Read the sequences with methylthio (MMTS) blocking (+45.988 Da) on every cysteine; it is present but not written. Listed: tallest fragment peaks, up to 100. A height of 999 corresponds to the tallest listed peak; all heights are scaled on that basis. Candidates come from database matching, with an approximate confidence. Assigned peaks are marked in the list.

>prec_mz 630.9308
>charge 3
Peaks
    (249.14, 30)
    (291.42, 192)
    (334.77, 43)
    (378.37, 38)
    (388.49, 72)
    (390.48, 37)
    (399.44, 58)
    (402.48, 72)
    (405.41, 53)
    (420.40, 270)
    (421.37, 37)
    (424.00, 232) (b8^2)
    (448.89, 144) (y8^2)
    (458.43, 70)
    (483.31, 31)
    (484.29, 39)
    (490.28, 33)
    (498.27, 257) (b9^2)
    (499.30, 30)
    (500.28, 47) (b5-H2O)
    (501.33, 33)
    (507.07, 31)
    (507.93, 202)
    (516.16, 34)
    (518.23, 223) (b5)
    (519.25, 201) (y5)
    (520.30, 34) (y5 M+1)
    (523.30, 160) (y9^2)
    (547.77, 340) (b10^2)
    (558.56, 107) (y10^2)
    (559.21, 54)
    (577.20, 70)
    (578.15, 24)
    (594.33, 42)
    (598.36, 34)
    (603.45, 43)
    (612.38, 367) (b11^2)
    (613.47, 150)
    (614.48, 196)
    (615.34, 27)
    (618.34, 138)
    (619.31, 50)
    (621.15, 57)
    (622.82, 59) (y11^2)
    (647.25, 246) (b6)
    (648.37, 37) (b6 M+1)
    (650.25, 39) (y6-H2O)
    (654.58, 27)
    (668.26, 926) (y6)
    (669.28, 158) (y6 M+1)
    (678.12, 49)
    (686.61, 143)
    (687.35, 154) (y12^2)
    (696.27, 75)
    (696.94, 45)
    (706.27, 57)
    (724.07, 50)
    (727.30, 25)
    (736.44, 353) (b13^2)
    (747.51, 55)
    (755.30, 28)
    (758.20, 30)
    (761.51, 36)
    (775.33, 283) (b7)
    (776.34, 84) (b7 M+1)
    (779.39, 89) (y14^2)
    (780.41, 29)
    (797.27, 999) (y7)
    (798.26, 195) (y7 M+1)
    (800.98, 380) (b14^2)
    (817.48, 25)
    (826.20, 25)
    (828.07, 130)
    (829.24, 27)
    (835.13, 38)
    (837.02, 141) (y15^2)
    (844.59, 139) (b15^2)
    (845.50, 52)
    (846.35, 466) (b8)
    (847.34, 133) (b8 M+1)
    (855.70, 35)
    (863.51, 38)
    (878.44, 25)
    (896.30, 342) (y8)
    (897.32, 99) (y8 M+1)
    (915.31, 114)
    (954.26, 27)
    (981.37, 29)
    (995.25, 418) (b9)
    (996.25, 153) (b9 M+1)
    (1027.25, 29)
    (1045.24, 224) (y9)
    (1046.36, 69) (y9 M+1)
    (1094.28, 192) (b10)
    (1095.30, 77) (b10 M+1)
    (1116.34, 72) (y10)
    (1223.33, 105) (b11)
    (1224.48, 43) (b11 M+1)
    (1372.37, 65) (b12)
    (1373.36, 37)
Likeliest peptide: FADALEQACVECVESGK [99%]
Formula: C77H123N19O28S4
Matched intensity: 71%
Bond coverage: 13 of 16
Taxon: Bemisia tabaci
Residues the ladder does not order: F1-A2, A4-L5, G16-K17

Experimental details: In terms of species, the sample is from Bemisia tabaci. Recorded for this sample: material: whole adult insects; medium: cotton seedlings. Protease: trypsin. Note that the instrument was LTQ Orbitrap Velos. The fragment scans are low resolution (about ±0.5 m/z).